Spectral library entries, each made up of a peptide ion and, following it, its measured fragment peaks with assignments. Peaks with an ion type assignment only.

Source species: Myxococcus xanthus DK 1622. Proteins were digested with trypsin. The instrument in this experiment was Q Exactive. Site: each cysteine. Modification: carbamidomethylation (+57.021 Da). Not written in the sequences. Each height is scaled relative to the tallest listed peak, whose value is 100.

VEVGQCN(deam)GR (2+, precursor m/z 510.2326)
pic 72.082 / 100 immonium V
pic 84.045 / 10 immonium E-H2O
pic 101.071 / 15 immonium Q
pic 102.055 / 12 immonium E
pic 112.087 / 5 immonium R-NH3
pic 158.092 / 7 y(1)-NH3
pic 175.119 / 32 y(1)
pic 201.123 / 63 a(2)
pic 229.118 / 75 b(2)
pic 232.140 / 56 y(2)
pic 338.129 / 6 y(6)-NH3++
pic 347.168 / 11 y(3)
pic 396.177 / 5 y(7)++
pic 507.197 / 16 y(4)
pic 692.277 / 49 y(6)
pic 791.345 / 44 y(7)
pic 920.385 / 7 y(8)
Probability: 99%